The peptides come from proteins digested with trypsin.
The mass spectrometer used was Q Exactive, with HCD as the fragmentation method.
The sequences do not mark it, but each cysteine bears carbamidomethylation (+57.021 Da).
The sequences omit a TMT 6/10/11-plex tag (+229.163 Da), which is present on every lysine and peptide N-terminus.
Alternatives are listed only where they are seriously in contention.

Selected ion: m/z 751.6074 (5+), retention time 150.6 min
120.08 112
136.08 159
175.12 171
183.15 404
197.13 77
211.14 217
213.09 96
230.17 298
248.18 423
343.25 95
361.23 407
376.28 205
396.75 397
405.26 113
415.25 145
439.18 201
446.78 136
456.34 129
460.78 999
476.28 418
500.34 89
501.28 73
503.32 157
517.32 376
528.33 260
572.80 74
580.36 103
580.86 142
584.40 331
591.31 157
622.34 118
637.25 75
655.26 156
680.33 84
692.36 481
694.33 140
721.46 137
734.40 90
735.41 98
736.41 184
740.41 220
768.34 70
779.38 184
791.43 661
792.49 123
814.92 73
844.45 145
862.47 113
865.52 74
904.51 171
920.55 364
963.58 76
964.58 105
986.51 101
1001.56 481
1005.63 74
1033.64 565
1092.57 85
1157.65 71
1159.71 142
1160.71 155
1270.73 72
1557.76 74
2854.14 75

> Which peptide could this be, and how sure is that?
* LIQHAQIPPEDSEIITNM(ox)AHLGVPIVTDSTLR (firm, 99%)

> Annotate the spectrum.
y1	175.12
int. IP-CO	183.15
int. VP	197.13
int. IP	211.14
tag ion	230.17
b1	343.25
b4^2	361.23
b5^2	396.75
int. PPED	439.18
b2	456.34
b6^2	460.78
y4	476.28
y9^2	501.28
b7^2	517.32
b3	584.40
y5	591.31
int. PPEDSE	655.26
y6	692.36
b4	721.46
b11^2	736.41
y7	791.43
b5	792.49
b13^2	844.45
y8	904.51
b6	920.55
y9	1001.56
a7	1005.63
b7	1033.64
y11	1157.65
y12	1270.73

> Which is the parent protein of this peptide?
Syntaxin-binding protein 1 (STXBP1, P61764), residues 426 to 457.

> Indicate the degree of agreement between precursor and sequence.
A theoretical m/z of 751.6068 puts the error at +0.9 ppm.

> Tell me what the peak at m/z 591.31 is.
That's y5 at m/z 591.31, in other words the last 5 residues (DSTLR), charge 1+.